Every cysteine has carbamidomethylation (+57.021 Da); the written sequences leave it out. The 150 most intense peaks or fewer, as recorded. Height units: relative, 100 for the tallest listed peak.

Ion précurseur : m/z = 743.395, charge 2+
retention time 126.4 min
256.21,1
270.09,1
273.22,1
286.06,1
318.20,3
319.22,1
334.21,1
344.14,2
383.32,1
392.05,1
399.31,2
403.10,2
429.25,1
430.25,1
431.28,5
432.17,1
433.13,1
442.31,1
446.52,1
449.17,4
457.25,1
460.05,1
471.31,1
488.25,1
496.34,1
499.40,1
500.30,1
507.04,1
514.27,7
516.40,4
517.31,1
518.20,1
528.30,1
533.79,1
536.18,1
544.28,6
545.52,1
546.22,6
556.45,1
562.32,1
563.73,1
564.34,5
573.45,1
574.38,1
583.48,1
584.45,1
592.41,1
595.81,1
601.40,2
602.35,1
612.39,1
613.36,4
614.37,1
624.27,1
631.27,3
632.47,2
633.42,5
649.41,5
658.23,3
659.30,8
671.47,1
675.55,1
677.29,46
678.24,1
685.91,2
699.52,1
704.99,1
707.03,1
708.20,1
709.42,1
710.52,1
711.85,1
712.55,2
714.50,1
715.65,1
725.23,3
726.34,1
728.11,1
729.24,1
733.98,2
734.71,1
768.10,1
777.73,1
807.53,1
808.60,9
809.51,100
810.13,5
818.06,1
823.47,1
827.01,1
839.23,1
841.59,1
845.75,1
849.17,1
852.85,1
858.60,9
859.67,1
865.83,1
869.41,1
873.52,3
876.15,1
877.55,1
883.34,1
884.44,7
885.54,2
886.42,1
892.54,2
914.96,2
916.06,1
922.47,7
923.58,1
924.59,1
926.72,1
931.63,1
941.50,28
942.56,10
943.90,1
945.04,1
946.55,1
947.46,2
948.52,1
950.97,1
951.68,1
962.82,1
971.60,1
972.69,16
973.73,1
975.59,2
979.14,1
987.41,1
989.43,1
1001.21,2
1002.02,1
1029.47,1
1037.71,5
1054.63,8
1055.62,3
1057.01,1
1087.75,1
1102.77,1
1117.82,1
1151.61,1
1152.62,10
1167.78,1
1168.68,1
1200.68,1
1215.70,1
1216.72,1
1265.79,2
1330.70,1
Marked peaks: 399.31: y3+; 514.27: y4+; 613.36: y5+; 809.51: y7+; 922.47: y8+; 1037.71: y9+; 1152.62: y10+; 633.42: y11++; 449.17: b4+; 564.34: b5+; 677.29: b6+; 873.52: b8+; 972.69: b9+; 431.28: b4-H2O+; 546.22: b5-H2O+; 659.30: b6-H2O+; 649.41: a6+; 432.17: b4-H2O+ isotope; 614.37: y5+ isotope; 678.24: b6+ isotope; 923.58: y8+ isotope; 973.73: b9+ isotope
ID: GYLDDIPVVDITR[Label:13C(6)15N(4)] [very high, 99%]
Modifications: a heavy SILAC label on R13; Molecular formula: C60[13C]6H106N12[15N]4O22; Intensity explained: 53%; Bonds covered: 8 of 12; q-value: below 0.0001; From protein: ATP synthase subunit alpha (atpA, A6QIU9); Taxon: Staphylococcus aureus; Observed mass: 1484.775 Da; Stretches of unproven order: G1-Y2, P7-V8, I11-R13

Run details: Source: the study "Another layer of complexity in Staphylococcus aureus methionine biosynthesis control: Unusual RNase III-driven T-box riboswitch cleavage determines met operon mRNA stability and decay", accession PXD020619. Taxon: Staphylococcus aureus subsp. aureus str. Newman. Digestion enzyme: trypsin. Peptide fragmentation: CID. Low-resolution MS/MS; allow 0.5 m/z on fragment masses.